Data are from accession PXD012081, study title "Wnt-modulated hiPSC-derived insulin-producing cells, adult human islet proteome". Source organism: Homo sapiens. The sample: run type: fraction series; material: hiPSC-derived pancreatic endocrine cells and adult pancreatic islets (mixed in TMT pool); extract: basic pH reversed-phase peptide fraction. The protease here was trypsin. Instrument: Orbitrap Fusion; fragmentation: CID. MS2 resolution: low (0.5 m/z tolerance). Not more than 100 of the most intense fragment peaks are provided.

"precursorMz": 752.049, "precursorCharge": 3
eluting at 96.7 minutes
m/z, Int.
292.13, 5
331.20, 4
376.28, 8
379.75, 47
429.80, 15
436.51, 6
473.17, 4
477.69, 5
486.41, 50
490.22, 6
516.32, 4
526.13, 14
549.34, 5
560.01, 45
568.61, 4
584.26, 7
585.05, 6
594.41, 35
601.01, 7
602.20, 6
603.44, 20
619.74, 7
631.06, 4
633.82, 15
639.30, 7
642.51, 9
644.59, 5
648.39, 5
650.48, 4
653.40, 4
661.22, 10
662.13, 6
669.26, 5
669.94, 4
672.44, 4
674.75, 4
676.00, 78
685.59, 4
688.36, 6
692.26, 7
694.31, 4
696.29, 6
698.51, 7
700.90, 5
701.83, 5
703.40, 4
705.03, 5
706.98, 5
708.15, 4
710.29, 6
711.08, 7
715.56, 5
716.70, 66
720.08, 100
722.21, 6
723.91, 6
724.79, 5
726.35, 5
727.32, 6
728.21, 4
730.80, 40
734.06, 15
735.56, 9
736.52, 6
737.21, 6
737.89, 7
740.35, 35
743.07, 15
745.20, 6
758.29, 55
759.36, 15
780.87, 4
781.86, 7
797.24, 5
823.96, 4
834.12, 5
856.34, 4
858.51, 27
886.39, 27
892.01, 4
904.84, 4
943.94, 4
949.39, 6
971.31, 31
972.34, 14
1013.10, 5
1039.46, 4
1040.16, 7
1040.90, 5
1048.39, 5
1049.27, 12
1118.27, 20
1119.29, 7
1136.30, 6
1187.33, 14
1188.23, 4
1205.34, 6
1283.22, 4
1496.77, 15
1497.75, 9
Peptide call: (+229.16)-EGSQNLLFSYQPPQSSSR (firm, 99%)
Theoretical neutral mass: 2253.1229 Da; Matched intensity: 43%; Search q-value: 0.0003; Protein's organism: Homo sapiens; Measured neutral mass: 2253.125 Da
Annotated peaks:
b(10)-H2O 2+: 676.00
y(7): 758.29
b(7) 2+: 486.41
y(7) 2+: 379.75
b(8) 2+ or y(10)-H2O 2+: 560.01
b(9)-H2O 2+: 594.41
b(7): 971.31
y(8): 886.39
b(6): 858.51
b(9) 2+: 603.44
y(7) iso1: 759.36
b(6) 2+: 429.80
b(11): 1496.77
b(7) iso1: 972.34
y(9): 1049.27
y(6): 661.22
y(11) 2+: 642.51
b(11) iso1: 1497.75
y(6) iso1: 662.13
b(5): 745.20
b(5)-H2O: 727.32